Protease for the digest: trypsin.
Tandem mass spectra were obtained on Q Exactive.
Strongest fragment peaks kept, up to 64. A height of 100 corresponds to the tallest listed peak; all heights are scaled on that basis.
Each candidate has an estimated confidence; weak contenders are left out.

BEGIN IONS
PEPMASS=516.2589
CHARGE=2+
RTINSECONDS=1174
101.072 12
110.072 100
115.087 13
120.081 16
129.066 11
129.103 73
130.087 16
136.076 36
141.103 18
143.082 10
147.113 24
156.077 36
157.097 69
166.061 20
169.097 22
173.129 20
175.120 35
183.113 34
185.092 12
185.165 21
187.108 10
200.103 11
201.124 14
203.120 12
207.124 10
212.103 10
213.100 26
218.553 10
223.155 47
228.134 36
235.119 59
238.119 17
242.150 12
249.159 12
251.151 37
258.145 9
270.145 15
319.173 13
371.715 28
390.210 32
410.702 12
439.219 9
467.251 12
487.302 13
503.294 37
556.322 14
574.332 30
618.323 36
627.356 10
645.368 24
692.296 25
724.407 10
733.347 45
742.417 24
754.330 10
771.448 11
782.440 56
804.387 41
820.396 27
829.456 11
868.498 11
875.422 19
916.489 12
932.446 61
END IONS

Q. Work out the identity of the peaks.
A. y1 175.120 | y3 319.173 | y4 390.210 | y5 503.294 | y6 618.323 | y7 733.347 | y8 804.387 | y9 875.422 | y10 932.446 | b2 157.097 | b3 228.134 | a2 129.103 | int. GAA 200.103

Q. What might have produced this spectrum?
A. VGAADDLASGR (99%)

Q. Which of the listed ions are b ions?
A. b2 and b3.